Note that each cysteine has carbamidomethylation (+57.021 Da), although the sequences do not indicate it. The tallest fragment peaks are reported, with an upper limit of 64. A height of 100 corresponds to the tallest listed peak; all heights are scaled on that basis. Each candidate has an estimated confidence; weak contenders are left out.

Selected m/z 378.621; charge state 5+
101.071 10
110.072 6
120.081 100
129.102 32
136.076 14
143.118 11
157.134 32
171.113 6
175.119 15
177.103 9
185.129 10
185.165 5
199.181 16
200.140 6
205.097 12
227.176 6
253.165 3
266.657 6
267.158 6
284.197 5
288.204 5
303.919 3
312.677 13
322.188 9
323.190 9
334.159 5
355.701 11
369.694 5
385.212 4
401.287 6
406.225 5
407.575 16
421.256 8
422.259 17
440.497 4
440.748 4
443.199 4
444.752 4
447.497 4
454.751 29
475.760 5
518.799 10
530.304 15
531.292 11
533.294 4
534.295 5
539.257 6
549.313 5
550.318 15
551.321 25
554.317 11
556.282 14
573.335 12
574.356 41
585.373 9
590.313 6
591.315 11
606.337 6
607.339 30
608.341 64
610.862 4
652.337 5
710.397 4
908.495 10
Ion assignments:
y1: 175.119
y2: 288.204
y3: 401.287
y5: 573.335
y6: 710.397
y6++: 355.701
y7++: 406.225
y8: 908.495
y8++: 454.751
y9++: 518.799
y10++: 554.317
y11++: 610.862
y11+++: 407.575
b5: 556.282
b2-NH3: 253.165
b5-NH3: 539.257
b6-NH3: 652.337
internal-GLL: 284.197
internal-RDNG: 443.199
immonium H: 110.072
Rank 1: LRDNGLLAKPTHGDIIR - high
Mods: none | Elemental formula: C82H141N27O24 | Theoretical neutral mass: 1888.0643 Da | Share of listed intensity explained: 23% | Bond coverage: 11 of 16 | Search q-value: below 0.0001 | Protein match: Ornithine aminotransferase, mitochondrial (Oat, P29758) | Protein positions: 397-413 | Species: Mus musculus | Precursor neutral mass: 1888.069 Da | Residues whose order the peaks leave open: L1-G5, G13-D14

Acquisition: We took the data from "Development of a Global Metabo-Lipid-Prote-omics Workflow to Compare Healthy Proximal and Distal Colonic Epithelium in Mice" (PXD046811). Sample origin: Mus musculus. Recorded for this sample: genotype: wild type; health: healthy. Digestion was done with trypsin. How were the spectra acquired? On Q Exactive HF-X, using HCD.